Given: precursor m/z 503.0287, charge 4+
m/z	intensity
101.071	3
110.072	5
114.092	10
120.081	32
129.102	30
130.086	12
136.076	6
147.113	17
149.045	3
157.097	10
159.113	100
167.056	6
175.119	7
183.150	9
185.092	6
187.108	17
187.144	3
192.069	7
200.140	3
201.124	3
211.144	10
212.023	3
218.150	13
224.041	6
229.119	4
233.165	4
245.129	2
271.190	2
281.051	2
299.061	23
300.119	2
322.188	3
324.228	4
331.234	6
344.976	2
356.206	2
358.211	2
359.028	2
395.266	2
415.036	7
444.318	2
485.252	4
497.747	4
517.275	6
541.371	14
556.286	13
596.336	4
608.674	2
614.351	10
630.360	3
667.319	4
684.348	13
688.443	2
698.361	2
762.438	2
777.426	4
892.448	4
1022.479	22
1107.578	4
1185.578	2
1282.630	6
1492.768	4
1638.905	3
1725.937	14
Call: SVPSDFQRPGHIFPLIAK 99%
Elemental formula: C94H145N25O24 | Mass error: -1.9 ppm | Backbone bonds with an ion: 10 of 17 | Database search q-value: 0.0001 | Taxon: Bacillus subtilis
Peaks accounted for:
ion	m/z
imm. Q	101.071
imm. H	110.072
imm. F	120.081
y_1-18	129.102
y_1-17	130.086
y_1	147.113
PS-28 internal	157.097
a_2	159.113
PL-28 internal	183.150
PS internal	185.092
b_2	187.108
y_2-18	200.140
y_2-17	201.124
PL internal	211.144
y_2	218.150
FP internal	245.129
y_5(2+)	271.190
PSD internal	300.119
PLI internal	324.228
y_3	331.234
IFP internal	358.211
PLIA internal	395.266
y_4	444.318
y_5	541.371
y_6	688.443
y_13(2+)	762.438
y_14	1638.905
y_15	1725.937

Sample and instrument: Sample origin: Bacillus subtilis subsp. subtilis str. 168. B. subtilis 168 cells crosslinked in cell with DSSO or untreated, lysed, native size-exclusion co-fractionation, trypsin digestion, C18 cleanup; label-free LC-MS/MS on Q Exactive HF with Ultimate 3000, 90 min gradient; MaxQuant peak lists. Conditions of this sample: strain: 168. Cleaved with trypsin.